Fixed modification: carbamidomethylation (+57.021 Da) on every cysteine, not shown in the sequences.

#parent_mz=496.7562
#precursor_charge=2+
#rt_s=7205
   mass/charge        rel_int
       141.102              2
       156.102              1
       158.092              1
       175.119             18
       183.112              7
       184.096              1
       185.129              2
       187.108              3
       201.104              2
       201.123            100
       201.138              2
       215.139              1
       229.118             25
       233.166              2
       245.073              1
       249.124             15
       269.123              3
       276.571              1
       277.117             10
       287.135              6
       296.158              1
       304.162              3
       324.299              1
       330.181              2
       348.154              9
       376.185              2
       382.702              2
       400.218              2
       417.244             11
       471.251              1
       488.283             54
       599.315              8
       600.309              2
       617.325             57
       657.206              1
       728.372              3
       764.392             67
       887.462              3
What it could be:
1. DLFEAIER [secure]
Mods: none; Chemical formula: C44H69N11O15; Theoretical neutral mass: 991.4975 Da; Error: +0.4 ppm; Backbone bonds with an ion: 6 of 7; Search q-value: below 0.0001; Observed mass: 991.498 Da; Residues the ladder does not order: D1-L2
Assigned peaks: a2 (201.12), y6 (764.39), y5 (617.33), y4 (488.28), b2 (229.12), y1 (175.12), int(FE-CO) (249.12), y3 (417.24), int(FE) (277.12), int(FEA) (348.15), y5-H2O (599.32), y2-NH3 (287.14), y2 (304.16), b3 (376.19), y6++ (382.70), y3-NH3 (400.22), int(AI) (185.13), y4-NH3 (471.25), y1-NH3 (158.09)

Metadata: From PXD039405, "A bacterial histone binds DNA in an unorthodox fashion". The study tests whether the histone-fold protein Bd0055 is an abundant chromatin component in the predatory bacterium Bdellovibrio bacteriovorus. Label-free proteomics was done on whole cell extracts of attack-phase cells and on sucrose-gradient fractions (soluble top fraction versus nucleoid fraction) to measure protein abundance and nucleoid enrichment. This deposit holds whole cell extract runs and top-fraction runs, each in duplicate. The sample: organism: Bdellovibrio bacteriovorus; material: cells; extract: whole cell extract; method: Q Exactive, HCD, 120 min gradient. The proteins underwent trypsin digestion. Fragmentation = HCD.